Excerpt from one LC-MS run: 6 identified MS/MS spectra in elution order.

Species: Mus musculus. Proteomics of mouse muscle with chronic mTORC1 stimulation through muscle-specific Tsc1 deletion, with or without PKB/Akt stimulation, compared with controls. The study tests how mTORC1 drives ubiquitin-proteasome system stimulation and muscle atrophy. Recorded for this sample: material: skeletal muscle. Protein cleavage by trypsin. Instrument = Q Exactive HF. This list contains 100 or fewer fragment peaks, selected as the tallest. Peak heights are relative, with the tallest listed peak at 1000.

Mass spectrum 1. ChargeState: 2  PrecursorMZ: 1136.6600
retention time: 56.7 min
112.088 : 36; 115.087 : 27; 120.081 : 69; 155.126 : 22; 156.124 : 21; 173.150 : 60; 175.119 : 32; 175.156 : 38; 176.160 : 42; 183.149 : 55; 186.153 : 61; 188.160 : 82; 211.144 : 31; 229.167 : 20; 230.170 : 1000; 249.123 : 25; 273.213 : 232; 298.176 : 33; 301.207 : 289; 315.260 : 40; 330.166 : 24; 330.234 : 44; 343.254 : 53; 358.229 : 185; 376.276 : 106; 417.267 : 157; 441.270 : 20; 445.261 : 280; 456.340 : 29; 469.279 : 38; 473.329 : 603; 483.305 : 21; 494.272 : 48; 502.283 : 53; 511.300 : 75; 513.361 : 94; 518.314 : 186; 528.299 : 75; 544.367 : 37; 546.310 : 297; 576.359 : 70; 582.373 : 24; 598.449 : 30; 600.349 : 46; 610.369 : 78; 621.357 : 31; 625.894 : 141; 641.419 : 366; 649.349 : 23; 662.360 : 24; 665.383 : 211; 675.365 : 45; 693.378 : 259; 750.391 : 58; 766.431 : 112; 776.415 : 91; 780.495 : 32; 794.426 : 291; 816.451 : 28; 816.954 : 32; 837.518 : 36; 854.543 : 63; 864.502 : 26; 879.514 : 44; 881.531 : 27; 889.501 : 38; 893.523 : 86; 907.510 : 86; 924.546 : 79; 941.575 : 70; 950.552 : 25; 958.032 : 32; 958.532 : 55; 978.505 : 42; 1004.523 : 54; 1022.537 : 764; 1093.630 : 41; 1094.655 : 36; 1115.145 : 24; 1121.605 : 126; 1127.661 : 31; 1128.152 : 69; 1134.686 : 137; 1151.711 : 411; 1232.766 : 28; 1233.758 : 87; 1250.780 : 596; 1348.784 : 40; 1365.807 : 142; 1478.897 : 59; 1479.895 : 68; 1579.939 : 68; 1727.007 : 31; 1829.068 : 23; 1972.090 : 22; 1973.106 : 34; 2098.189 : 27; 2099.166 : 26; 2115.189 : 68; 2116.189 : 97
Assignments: 112.088: R-17 immonium | 120.081: F immonium | 183.149: int. PI-28 | 211.144: int. PI | 230.170: intact tag | 249.123: int. TF | 273.213: a(1) | 298.176: int. PIS | 301.207: b(1) | 330.166: int. TID | 330.234: a(2) | 358.229: b(2) | 376.276: y(1) | 417.267: a(3) | 445.261: b(3) | 473.329: y(2) | 511.300: int. PISGR | 518.314: a(4) | 528.299: b(4)-18 | 544.367: y(3) | 546.310: b(4) | 576.359: y(9)(2+) | 625.894: y(10)(2+) | 641.419: y(4) | 665.383: a(5) | 675.365: b(5)-18 | 693.378: b(5) | 766.431: a(6) | 776.415: b(6)-18 | 780.495: y(5)-17 | 794.426: b(6) | 816.451: b(14)(2+) | 816.954: b(14)(2+)+i | 837.518: y(6)-17 | 854.543: y(6) | 879.514: a(7) | 889.501: b(7)-18 | 907.510: b(7) | 924.546: y(7)-17 | 941.575: y(7) | 1004.523: b(8)-18 | 1022.537: b(8) | 1121.605: b(9) | 1127.661: p-18(2+) | 1128.152: p-17(2+) | 1134.686: y(9)-17 | 1151.711: y(9) | 1232.766: y(10)-18 | 1233.758: y(10)-17 | 1250.780: y(10) | 1348.784: y(11)-17 | 1365.807: y(11) | 1478.897: y(12) | 1479.895: y(12)+i | 1579.939: y(13) | 1727.007: y(14)
ID: [TMT6plex]-AGSTFTIDVPISGRPAPK[TMT6plex]
Estimated probability: 99%

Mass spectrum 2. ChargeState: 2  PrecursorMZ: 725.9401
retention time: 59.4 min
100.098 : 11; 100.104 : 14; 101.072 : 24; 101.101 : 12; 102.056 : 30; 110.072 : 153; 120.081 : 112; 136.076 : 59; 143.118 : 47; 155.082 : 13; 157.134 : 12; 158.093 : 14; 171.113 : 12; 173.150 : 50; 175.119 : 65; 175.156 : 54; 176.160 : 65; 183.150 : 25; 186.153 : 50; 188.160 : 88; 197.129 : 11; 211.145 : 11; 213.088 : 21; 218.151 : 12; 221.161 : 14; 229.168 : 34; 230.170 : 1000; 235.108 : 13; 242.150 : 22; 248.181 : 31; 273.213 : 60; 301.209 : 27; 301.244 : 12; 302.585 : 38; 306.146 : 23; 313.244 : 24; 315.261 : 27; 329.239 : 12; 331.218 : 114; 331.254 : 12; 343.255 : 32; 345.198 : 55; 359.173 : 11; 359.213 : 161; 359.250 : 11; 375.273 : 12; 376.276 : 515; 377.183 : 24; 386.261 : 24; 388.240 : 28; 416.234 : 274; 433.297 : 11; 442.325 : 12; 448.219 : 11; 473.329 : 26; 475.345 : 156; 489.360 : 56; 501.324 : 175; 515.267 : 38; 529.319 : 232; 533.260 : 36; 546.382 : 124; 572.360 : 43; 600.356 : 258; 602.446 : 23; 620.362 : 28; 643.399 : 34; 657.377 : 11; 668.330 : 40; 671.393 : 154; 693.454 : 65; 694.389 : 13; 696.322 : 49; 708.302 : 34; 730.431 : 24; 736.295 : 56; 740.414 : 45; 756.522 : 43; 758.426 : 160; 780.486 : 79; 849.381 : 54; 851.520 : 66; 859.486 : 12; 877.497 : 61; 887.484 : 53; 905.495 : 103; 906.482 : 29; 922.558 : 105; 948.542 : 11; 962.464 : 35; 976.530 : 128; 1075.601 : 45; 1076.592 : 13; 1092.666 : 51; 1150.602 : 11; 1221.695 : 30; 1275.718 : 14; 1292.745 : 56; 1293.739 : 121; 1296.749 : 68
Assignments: 102.056: E immonium | 120.081: F immonium | 143.118: int. GI-28 | 171.113: int. GI | 230.170: intact tag | 235.108: int. SF | 242.150: int. GIA | 306.146: int. ASF | 331.218: a(1) | 359.213: b(1) | 359.250: y(1)-17 | 376.276: y(1) | 377.183: int. AASF | 388.240: a(2) | 416.234: b(2) | 475.345: y(2) | 501.324: a(3) | 529.319: b(3) | 546.382: y(3) | 572.360: a(4) | 600.356: b(4) | 643.399: a(5) | 671.393: b(5) | 693.454: y(4) | 730.431: a(6) | 740.414: b(6)-18 | 758.426: b(6) | 780.486: y(5) | 851.520: y(6) | 877.497: a(7) | 887.484: b(7)-18 | 905.495: b(7) | 922.558: y(7) | 948.542: a(8) | 976.530: b(8) | 1075.601: b(9) | 1092.666: y(9)
ID: [TMT6plex]-EGIAASFAVK[TMT6plex]
Estimated probability: 99%

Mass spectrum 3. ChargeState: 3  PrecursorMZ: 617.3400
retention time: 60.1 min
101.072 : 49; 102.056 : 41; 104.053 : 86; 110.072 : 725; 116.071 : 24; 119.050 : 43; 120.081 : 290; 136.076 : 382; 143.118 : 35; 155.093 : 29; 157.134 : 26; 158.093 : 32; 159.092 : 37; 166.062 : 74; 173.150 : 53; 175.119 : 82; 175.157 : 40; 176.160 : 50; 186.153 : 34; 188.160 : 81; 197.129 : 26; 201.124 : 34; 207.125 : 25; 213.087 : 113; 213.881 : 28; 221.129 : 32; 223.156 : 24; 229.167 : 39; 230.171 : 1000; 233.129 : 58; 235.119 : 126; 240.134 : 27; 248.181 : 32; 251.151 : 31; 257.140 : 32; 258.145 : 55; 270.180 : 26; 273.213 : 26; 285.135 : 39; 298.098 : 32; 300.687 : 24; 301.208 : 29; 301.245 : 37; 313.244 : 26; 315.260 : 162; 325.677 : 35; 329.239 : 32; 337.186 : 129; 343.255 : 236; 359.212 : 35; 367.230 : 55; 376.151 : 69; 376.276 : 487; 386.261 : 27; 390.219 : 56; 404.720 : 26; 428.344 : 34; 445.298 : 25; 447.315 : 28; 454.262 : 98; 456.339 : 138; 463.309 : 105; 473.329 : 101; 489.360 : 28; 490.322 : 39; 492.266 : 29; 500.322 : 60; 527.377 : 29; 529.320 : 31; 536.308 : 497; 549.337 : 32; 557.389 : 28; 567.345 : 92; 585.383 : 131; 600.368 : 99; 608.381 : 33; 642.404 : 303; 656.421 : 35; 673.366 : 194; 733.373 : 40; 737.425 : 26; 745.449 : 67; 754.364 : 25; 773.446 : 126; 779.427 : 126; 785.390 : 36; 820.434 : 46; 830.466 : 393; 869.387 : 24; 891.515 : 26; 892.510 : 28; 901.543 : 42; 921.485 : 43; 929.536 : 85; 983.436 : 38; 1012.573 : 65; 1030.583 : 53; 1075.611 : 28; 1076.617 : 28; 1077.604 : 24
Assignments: 102.056: E immonium | 104.053: M immonium | 110.072: H immonium | 120.081: F immonium | 201.124: int. VT | 230.171: intact tag | 240.134: int. GVT-18 | 257.140: int. FH-28 | 258.145: int. GVT | 285.135: int. FH | 298.098: int. HC[Carbamidomethyl] | 315.260: a(1) | 337.186: y(3)(2+) | 343.255: b(1) | 376.276: y(1) | 428.344: a(2) | 456.339: b(2) | 536.308: y(2) | 557.389: a(3) | 585.383: b(3) | 642.404: b(4) | 673.366: y(3) | 745.449: a(5) | 773.446: b(5) | 820.434: y(4) | 830.466: b(6) | 901.543: a(7) | 921.485: y(5) | 929.536: b(7) | 1012.573: b(8)-18 | 1030.583: b(8)
ID: [TMT6plex]-ILEGMGVTFHC[Carbamidomethyl]K[TMT6plex]
Estimated probability: 99%

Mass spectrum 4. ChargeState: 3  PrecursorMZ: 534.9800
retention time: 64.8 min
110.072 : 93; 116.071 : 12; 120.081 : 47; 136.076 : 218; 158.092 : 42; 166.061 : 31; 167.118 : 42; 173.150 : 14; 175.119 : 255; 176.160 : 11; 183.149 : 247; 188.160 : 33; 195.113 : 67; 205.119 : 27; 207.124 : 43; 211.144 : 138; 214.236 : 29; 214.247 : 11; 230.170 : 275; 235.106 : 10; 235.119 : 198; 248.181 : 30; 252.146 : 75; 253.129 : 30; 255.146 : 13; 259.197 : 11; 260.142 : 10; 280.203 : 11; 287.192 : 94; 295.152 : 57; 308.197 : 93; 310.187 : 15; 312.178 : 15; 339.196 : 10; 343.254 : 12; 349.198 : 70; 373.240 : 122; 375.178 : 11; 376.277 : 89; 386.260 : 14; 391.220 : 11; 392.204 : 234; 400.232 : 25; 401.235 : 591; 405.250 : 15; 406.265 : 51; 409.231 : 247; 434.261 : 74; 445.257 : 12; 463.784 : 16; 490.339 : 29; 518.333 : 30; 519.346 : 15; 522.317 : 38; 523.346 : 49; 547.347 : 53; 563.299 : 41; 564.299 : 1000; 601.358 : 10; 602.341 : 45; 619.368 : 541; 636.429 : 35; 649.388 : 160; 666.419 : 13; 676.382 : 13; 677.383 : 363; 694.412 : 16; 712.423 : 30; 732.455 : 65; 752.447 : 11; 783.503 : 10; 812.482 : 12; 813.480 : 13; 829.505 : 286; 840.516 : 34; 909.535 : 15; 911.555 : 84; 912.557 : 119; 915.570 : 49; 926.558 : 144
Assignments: 110.072: H immonium | 136.076: Y immonium | 158.092: y(1)-17 | 167.118: int. PP-28 | 175.119: y(1) | 183.149: int. LP-28 | 195.113: int. PP | 205.119: y(3)(2+) | 207.124: int. PH-28 | 211.144: int. LP | 230.170: intact tag | 235.119: int. PH | 259.197: a(1) | 287.192: b(1) | 295.152: y(2)-17 | 308.197: int. LPP | 310.187: y(5)(2+) | 312.178: y(2) | 373.240: a(2) | 391.220: y(3)-18 | 392.204: y(3)-17 | 401.235: b(2) | 405.250: int. PPLP | 409.231: y(3) | 445.257: int. PLPH | 463.784: y(8)(2+) | 518.333: int. PPLPL | 522.317: y(4) | 564.299: b(3) | 602.341: y(5)-17 | 619.368: y(5) | 649.388: a(4) | 677.383: b(4) | 732.455: y(6) | 812.482: y(7)-17 | 829.505: y(7) | 909.535: y(8)-17 | 926.558: y(8)
ID: [TMT6plex]-GNYLPPLPLPHR
Estimated probability: 90%

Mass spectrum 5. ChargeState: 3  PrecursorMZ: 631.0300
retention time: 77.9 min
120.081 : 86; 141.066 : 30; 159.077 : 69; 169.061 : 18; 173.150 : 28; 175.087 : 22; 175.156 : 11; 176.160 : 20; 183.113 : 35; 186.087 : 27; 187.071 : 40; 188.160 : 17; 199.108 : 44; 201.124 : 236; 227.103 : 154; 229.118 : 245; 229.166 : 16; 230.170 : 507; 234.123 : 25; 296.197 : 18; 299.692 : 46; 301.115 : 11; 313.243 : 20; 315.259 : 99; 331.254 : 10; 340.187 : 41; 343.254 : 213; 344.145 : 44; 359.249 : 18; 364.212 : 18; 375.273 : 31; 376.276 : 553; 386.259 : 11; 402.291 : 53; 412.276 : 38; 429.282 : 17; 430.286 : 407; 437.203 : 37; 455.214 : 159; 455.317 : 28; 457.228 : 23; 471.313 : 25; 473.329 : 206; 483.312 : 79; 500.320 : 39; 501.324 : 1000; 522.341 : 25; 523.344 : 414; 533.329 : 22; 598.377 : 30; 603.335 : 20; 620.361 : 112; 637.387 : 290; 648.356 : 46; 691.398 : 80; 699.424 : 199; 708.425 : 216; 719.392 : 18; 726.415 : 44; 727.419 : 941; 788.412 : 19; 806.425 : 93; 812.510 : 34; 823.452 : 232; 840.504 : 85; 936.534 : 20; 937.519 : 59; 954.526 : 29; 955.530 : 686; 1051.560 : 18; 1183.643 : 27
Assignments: 120.081: F immonium | 141.066: int. SA-18 | 159.077: int. SA | 186.087: int. AN | 187.071: int. DA | 199.108: int. PE-28 | 201.124: int. LD-28 | 227.103: int. PE | 229.118: int. LD | 230.170: intact tag | 301.115: int. DAN | 315.259: a(1) | 340.187: int. PEL | 343.254: b(1) | 344.145: int. DID | 359.249: y(1)-17 | 376.276: y(1) | 402.291: a(2) | 412.276: b(2)-18 | 430.286: b(2) | 455.214: int. PELD | 457.228: int. LDID | 473.329: a(3) | 483.312: b(3)-18 | 501.324: b(3) | 523.344: y(2) | 598.377: b(4) | 620.361: y(3)-17 | 637.387: y(3) | 691.398: y(4)-17 | 699.424: a(5) | 708.425: y(4) | 727.419: b(5) | 806.425: y(5)-17 | 812.510: a(6) | 823.452: y(5) | 840.504: b(6) | 936.534: y(6) | 937.519: b(7)-18 | 955.530: b(7) | 1051.560: y(7) | 1183.643: b(9)
ID: [TMT6plex]-LSAPELDIDANFK[TMT6plex]
Estimated probability: 90%

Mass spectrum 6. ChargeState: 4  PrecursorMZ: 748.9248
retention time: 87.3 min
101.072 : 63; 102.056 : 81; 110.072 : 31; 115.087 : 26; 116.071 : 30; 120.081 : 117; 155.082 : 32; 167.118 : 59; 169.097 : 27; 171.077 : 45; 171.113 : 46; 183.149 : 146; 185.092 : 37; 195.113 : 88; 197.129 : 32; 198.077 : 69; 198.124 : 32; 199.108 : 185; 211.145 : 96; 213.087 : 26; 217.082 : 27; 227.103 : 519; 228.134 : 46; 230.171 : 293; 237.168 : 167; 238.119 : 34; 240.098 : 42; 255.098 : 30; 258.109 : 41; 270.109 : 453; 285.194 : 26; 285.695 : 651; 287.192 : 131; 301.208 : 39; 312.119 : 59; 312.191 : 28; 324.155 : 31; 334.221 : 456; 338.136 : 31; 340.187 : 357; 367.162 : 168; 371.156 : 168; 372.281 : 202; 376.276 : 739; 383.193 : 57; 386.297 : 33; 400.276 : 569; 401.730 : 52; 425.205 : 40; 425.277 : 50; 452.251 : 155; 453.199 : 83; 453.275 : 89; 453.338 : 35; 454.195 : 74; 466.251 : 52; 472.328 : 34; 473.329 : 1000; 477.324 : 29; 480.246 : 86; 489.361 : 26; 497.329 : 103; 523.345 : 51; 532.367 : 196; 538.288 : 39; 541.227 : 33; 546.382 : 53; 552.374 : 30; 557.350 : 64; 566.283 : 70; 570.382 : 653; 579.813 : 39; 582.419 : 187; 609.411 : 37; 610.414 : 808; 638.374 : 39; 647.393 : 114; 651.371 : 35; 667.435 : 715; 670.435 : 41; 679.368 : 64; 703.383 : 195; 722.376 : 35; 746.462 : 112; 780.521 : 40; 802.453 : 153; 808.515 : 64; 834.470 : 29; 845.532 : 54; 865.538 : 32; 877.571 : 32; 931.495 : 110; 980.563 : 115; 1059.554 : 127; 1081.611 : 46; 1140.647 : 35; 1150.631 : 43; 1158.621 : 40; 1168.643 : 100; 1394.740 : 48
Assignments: 102.056: E immonium | 155.082: int. PG | 167.118: int. PP-28 | 171.113: int. PT-28 | 183.149: int. IP-28 | 185.092: int. SP | 195.113: int. PP | 199.108: int. PT | 211.145: int. IP | 213.087: int. DP | 217.082: int. DT | 227.103: int. PE | 230.171: intact tag | 237.168: y(2)(2+) | 270.109: int. PGD | 285.695: y(3)(2+) | 287.192: b(1) | 312.191: int. LPT | 324.155: int. PEP | 334.221: y(4)(2+) | 340.187: int. PEL | 367.162: int. PGDP | 371.156: int. PTGD | 372.281: a(2) | 376.276: y(1) | 383.193: int. LPGD | 400.276: b(2) | 453.199: int. PEPE | 453.275: int. PELL | 473.329: y(2) | 480.246: int. PGDPL | 497.329: b(3) | 552.374: y(3)-18 | 566.283: int. PEPEL | 570.382: y(3) | 582.419: a(4) | 610.414: b(4) | 667.435: y(4) | 679.368: int. PEPELL | 780.521: y(5) | 808.515: b(6) | 865.538: b(7) | 877.571: y(6) | 980.563: b(8) | 1081.611: b(9) | 1140.647: a(10) | 1150.631: b(10)-18 | 1168.643: b(10) | 1394.740: b(12)
ID: [TMT6plex]-GIPLPTGDTSPEPELLPGDPLPPPK[TMT6plex]
Estimated probability: 99%